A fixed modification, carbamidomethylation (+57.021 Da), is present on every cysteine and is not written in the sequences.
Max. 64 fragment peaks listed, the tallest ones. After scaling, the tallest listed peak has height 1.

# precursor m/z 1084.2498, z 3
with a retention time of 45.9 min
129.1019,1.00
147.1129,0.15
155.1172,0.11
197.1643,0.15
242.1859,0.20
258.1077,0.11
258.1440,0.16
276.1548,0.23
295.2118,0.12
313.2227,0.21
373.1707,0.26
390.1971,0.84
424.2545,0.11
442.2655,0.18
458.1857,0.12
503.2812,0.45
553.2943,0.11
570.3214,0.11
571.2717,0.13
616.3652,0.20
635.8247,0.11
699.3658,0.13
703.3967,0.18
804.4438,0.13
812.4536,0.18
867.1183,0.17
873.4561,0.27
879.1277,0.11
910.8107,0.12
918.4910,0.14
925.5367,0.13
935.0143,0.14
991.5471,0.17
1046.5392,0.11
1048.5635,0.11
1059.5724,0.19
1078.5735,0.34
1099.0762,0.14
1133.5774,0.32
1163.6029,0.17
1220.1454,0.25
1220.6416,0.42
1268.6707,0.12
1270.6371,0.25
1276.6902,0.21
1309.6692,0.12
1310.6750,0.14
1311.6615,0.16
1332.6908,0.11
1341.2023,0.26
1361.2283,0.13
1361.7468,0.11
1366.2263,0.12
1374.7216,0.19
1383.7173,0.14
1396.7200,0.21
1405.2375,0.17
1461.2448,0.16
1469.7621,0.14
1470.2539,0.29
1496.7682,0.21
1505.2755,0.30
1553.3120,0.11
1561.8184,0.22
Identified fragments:
| m/z | ion |
|---|---|
| 129.1019 | y_1-H2O |
| 390.1971 | y_3 |
| 503.2812 | y_4 |
| 1220.6416 | y_21 2+ M+1 |
| 1078.5735 | parent-NH3 3+ |
| 1133.5774 | y_10 |
| 1505.2755 | y_26 2+ |
| 1470.2539 | y_25 2+ M+1 |
| 1341.2023 | y_23 2+ |
| 373.1707 | y_3-NH3 |
| 1270.6371 | y_11 |
| 1220.1454 | y_21 2+ |
| 276.1548 | y_2 |
| 1561.8184 | y_27 2+ |
| 313.2227 | b_3 |
| 1396.7200 | y_24-NH3 2+ |
| 1276.6902 | y_22 2+ |
| 1496.7682 | y_26-NH3 2+ |
| 616.3652 | y_5 |
| 242.1859 | b_2 |
| 1059.5724 | b_18 2+ |
| 1374.7216 | b_24 2+ |
| 442.2655 | b_4 |
| 812.4536 | b_7 |
| 703.3967 | y_6 |
| 1405.2375 | y_24 2+ |
| 1163.6029 | y_20 2+ |
| 258.1440 | y_2-H2O |
| 1461.2448 | y_25-NH3 2+ |
| 147.1129 | y_1 |
| 918.4910 | y_8 |
| 1469.7621 | y_25 2+ |
| 1099.0762 | y_19 2+ |
| 1383.7173 | y_12 |
| 925.5367 | b_8 |
| 699.3658 | b_6 |
| 804.4438 | y_7 |
| 458.1857 | internal AEQE |
| 295.2118 | b_3-H2O |
| 1309.6692 | b_23-NH3 2+ |
| 1366.2263 | b_24-NH3 2+ |
| 1553.3120 | y_27-NH3 2+ |
| 1332.6908 | y_23-NH3 2+ |
| 1046.5392 | y_9 |
| 553.2943 | b_5-NH3 |
| 258.1077 | internal EQ |
| 570.3214 | b_5 |
| 635.8247 | y_11 2+ |
| 1048.5635 | y_18 2+ |
| 424.2545 | b_4-H2O |
Proposed peptides:
#1 KLAEQELIETSERVQLLHSQNTSLINQ[Deamidated]K, 0.95
Modifications: deamidation on Q27 | Chemical formula: C139H236N40O49 | Precursor error: +2.2 ppm | Matched intensity: 84% | Cleavages seen: 22 of 27 | Precursor neutral mass: 3249.728 Da | Order not shown by the fragments: S11-L16

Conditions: The sample under study is from Homo sapiens. The sample: clinical group: histologically normal; time: fetal; material: heart; extract: basic reversed-phase peptide fractionation; method: basic reversed-phase fractionation, LTQ Orbitrap Elite; fraction: 04. Enzymatic digestion was performed using trypsin. Which fragmentation method? HCD.